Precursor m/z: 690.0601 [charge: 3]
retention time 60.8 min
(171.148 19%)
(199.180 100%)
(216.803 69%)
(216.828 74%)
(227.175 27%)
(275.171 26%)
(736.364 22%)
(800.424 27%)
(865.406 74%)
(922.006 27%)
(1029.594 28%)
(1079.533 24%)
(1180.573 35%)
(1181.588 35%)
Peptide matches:
#1 IIIEGGNTQLKGEVVIEGAK (60%)
Annotation:
| m/z | ion |
|---|---|
| 275.17 | y3 |
| 1029.59 | y10 |
| 800.42 | y16^2+ |
| 227.18 | b2 |
| 199.18 | a2 |

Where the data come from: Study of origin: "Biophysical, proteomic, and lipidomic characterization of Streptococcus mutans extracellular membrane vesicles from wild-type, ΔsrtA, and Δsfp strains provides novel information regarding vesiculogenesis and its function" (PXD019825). Species of origin: Streptococcus mutans serotype C. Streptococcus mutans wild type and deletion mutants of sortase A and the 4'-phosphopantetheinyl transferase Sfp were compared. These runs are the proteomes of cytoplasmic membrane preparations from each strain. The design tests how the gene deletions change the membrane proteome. Recorded for this sample: material: cytoplasmic membrane; medium: Terleckyj defined medium; genotype: sfp deletion. The enzyme used for digestion was trypsin. Note that the instrument was Q Exactive HF.